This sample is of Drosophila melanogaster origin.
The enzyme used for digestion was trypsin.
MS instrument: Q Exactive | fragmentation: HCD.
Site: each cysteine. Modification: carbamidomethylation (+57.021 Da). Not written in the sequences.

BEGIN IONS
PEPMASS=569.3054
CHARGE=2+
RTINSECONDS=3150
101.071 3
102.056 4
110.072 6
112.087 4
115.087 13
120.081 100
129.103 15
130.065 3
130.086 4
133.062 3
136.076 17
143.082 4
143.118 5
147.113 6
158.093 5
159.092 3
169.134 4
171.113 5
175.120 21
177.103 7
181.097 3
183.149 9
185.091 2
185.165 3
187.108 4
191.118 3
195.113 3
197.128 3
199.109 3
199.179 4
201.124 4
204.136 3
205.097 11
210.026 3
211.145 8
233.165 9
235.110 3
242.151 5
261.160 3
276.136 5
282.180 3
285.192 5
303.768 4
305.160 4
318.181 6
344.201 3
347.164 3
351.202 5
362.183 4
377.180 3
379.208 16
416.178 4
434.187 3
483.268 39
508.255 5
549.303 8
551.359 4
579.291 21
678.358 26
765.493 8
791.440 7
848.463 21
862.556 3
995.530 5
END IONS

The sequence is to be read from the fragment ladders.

Precursor record: m/z 569.3054 | charge 2+ | neutral mass 1136.596 Da.

y-ion series, C-terminus onward, starting at 19.018 (water plus a proton):
y1 175.120: +156.102 = R
y3 379.208: +204.088 = possibly F + G (order not shown)
y4 508.255: +129.047 = E
y5 579.291: +71.036 = A
y6 678.358: +99.067 = V
y7 791.440: +113.082 = L/I
y8 848.463: +57.023 = G
y9 995.530: +147.067 = F
How far from the last y ion to MH+? 142.07 = maybe A + A

So far the sequence reads [gap 142.07]FGLVAE[gap 204.088]R, with masses in place of the unread parts. I and L are not distinguished.

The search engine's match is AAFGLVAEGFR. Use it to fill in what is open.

AA weighs 142.074, for the gap of 142.07.
GF weighs 204.090, for the gap of 204.088.
Calculated mass 1136.598 Da; observed 1136.596 Da.

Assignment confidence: high, 99%
What each peak is: 102.056 (immonium E); 112.087 (immonium R-NH3); 115.087 (a2); 120.081 (immonium F); 143.082 (b2); 143.118 (GL-CO internal); 158.093 (y1-NH3); 171.113 (GL internal); 175.120 (y1); 177.103 (FG-CO internal); 205.097 (FG internal); 276.136 (AFG internal); 305.160 (y2-NH3); 318.181 (FGL internal); 362.183 (y3-NH3); 379.208 (y3); 508.255 (y4); 579.291 (y5); 678.358 (y6); 791.440 (y7); 848.463 (y8); 995.530 (y9)